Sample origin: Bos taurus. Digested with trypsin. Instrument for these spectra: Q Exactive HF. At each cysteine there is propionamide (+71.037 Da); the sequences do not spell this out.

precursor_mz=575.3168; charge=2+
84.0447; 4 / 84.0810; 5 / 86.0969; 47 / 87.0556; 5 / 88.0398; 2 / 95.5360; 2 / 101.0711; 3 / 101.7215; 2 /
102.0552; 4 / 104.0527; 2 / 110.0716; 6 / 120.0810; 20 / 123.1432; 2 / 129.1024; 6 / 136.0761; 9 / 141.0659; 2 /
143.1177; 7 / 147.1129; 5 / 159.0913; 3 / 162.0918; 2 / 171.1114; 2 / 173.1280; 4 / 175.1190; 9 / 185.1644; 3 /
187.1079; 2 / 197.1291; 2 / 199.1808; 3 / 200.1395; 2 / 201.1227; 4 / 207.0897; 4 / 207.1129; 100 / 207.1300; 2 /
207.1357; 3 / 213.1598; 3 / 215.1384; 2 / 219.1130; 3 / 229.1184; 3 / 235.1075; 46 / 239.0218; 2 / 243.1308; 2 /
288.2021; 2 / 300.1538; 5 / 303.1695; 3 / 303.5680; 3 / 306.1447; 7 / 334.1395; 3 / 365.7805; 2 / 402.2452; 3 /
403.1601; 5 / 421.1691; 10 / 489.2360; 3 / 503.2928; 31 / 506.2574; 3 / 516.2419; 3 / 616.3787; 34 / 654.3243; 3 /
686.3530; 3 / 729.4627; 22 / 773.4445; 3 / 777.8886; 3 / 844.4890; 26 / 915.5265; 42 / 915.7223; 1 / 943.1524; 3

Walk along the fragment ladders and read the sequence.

The precursor ion at m/z 575.3168 carries charge 2+, so its neutral mass is 1148.619 Da.

The y series is read from the C-terminus and starts from water plus a proton (19.018):
y1 175.1190: +156.1012 = R
y2 288.2021: +113.0831 = L/I
y3 402.2452: +114.0431 = N
y4 503.2928: +101.0476 = T
y5 616.3787: +113.0859 = L/I
y6 729.4627: +113.0840 = L/I
y7 844.4890: +115.0263 = D
y8 915.5265: +71.0375 = A
Step from the final y ion to the whole peptide (MH+): 234.10 = a gap, perhaps A + Y, or F + S, or H + P

b series (read from the N-terminus; start 1.007, a proton):
b2 235.1075: +234.1002 = a gap, perhaps A + Y, or F + S, or H + P
b3 306.1447: +71.0372 = A
b4 421.1691: +115.0244 = D

Putting the steps together: {234.1002}ADLLTNLR. This is not a full sequence. Leu and Ile weigh the same, so both are written L.

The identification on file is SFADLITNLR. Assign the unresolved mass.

- SF: calculated 234.100, observed 234.1002
Peptide mass: 1148.619 Da (calculated).

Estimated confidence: secure, 99%
Ions assigned:
mz,ion
86.10,immonium L/I
87.06,immonium N
88.04,immonium D
120.08,immonium F
175.12,y1
197.13,internal IT-18
201.12,internal DL-28
207.11,a2
215.14,internal IT
219.11,internal FA
229.12,internal DL
235.11,b2
288.20,y2
300.15,internal ADL
306.14,b3
334.14,internal FAD
402.25,y3
403.16,b4-18
421.17,b4
503.29,y4
516.24,b5-18
616.38,y5
729.46,y6
844.49,y7
915.53,y8